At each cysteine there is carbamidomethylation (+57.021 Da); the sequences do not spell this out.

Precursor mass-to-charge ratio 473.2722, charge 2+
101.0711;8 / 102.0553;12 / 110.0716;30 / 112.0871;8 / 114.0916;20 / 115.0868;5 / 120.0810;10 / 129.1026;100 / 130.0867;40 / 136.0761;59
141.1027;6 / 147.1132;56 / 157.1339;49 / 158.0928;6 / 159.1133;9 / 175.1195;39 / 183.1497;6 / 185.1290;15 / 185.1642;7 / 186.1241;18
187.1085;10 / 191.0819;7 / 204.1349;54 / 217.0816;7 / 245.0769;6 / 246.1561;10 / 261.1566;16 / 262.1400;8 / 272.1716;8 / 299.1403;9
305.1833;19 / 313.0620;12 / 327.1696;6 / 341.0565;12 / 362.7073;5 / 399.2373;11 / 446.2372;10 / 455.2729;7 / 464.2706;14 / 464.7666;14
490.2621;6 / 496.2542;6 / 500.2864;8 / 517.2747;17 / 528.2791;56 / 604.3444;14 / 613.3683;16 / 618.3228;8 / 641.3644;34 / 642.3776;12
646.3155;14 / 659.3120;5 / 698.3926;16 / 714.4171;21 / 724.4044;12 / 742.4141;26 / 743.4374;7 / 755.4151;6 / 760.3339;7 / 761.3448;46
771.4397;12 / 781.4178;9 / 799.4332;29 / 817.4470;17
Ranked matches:
  RIEELTGK (0.99)
Molecular formula: C40H72N12O14 | Calculated mass: 944.5291 Da | Precursor error: +0.8 ppm | Bond coverage: 5 of 7 | Organism: Bombyx mori
Fragment matches: 102.0553 Imm-E, 112.0871 Imm-R-17, 129.1026 y1-18, 130.0867 y1-17, 147.1132 y1, 186.1241 y2-18, 187.1085 y2-17, 204.1349 y2, 305.1833 y3, 362.7073 b6-18^2, 399.2373 b3, 464.2706 parent-18^2, 500.2864 a4, 528.2791 b4, 613.3683 a5, 641.3644 b5, 714.4171 a6, 724.4044 b6-18, 742.4141 b6, 771.4397 a7, 781.4178 b7-18, 799.4332 b7
Another precursor seems to contribute: ALDEAAEAR/2 at m/z 473.24, with 175.1195 y1, 185.1290 b2, 246.1561 y2, 446.2372 y4, 517.2747 y5, 646.3155 y6, 761.3448 y7

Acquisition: Sample organism: Bombyx mori. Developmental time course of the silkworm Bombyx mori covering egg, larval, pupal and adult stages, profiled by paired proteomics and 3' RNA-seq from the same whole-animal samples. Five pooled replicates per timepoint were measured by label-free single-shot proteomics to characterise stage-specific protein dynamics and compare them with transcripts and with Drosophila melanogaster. Protease used: trypsin. Spectra were recorded on Orbitrap Exploris 480 using HCD fragmentation.